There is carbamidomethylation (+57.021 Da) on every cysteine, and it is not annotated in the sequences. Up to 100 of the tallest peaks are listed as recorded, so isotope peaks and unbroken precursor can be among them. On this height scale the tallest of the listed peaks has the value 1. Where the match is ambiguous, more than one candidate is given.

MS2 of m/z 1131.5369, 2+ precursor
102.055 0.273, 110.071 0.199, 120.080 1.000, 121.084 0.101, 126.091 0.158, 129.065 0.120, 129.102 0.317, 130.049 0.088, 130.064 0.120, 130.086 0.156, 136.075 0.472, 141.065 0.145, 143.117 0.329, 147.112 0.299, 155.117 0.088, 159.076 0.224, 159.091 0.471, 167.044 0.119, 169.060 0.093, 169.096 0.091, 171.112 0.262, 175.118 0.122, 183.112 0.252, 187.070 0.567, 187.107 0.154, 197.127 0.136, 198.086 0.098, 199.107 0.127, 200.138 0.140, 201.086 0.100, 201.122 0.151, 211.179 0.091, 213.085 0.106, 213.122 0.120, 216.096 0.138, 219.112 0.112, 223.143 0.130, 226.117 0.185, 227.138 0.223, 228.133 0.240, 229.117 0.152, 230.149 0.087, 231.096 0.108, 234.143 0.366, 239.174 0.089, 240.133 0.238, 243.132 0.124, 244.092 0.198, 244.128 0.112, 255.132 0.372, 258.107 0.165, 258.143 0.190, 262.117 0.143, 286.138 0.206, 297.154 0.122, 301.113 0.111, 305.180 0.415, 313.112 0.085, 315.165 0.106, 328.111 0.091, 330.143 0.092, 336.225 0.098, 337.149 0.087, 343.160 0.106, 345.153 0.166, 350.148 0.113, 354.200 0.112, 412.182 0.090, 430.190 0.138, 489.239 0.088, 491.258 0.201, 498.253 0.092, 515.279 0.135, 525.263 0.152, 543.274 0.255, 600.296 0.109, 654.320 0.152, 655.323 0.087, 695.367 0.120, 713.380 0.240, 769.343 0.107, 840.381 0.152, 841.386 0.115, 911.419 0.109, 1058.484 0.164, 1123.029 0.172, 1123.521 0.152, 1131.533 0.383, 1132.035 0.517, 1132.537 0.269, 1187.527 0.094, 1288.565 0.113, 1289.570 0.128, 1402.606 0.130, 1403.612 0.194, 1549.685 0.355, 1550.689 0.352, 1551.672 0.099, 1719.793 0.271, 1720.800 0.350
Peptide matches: {"GEVSGIGIFNTEFAADYWASK": 0.99}
Molecular formula: C104H148N24O33
Calculated mass: 2261.0641 Da
Error: -2.1 ppm
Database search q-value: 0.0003
Measured neutral mass: 2261.059 Da
Ions assigned: y1 at 147.11, y2 at 234.14, y3 at 305.18, y4 at 491.26, y5 at 654.32, y6 at 769.34, y7 at 840.38, y8 at 911.42, y9 at 1058.48, y10 at 1187.53, y11 at 1288.57, y12 at 1402.61, y13 at 1549.69, y15 at 1719.79, b2 at 187.07, b3 at 286.14, b5 at 430.19, b6 at 543.27, b7 at 600.30, b8 at 713.38, y1-H2O at 129.10, y1-NH3 at 130.09, b2-H2O at 169.06, b5-H2O at 412.18, b6-H2O at 525.26, b8-H2O at 695.37, a2 at 159.08, a3 at 258.14, a6 at 515.28, precursor++ at 1131.53, int GI-CO at 143.12, int VS-H2O at 169.10, int GI at 171.11, int VS at 187.11, int NT-H2O at 198.09, int EV-CO at 201.12, int TE-H2O at 213.09, int NT at 216.10, int FA at 219.11, int VSG-H2O at 226.12, int GIG at 228.13, int EV at 229.12, int TE at 231.10, int VSG at 244.13, int AAD at 258.11, int FN at 262.12, int SGIG at 315.17, int WAS at 345.15, int YW at 350.15, imm E at 102.06, imm F at 120.08, imm Y at 136.08, imm W at 159.09, imm F M+1 at 121.08, y5 M+1 at 655.32, y7 M+1 at 841.39, precursor++ M+1 at 1132.04, precursor++ M+2 at 1132.54, y11 M+1 at 1289.57, y12 M+1 at 1403.61, y13 M+1 at 1550.69, y15 M+1 at 1720.80

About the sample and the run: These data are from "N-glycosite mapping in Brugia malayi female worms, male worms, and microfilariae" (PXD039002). Biological source: Brugia malayi. The enzyme used for digestion was trypsin. Instrument used: Q Exactive. Fragmentation used: HCD.